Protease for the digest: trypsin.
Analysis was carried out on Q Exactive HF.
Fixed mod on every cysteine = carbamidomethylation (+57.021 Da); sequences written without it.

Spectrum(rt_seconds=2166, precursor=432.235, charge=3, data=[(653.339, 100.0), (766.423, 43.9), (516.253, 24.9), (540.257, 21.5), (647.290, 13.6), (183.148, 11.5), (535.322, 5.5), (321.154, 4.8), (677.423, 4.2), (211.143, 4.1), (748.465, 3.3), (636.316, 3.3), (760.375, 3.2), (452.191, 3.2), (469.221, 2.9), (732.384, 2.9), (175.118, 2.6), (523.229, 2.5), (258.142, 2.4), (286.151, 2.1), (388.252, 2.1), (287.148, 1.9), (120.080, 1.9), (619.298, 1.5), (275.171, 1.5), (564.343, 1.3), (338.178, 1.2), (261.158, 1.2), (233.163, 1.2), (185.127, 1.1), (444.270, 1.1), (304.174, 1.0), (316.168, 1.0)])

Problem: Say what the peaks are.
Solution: 275.171 y2 +QK; 388.252 y3 +L; 535.322 y4 +F; 304.174 b2 +FR; 516.253 b4 +PD; 647.290 b5 +M; 760.375 b6 +L; 258.142 y2-NH3; 287.148 b2-NH3; 619.298 a5; 732.384 a6; 120.080 Imm-F

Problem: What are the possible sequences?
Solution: FRPDMLFLQK (0.99)

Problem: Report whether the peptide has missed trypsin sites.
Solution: Missed cleavages: none.

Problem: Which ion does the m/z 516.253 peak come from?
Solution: mz=516.253; ion=b4; description=the first 4 residues (FRPD), charge 1+

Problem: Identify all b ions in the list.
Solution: b2, b4, b5 and b6.

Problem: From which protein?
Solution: Uncharacterized protein (PPAR00522_LOCUS1471, A0A7S0Y7V1, Polytomella parva), residues 51 to 60.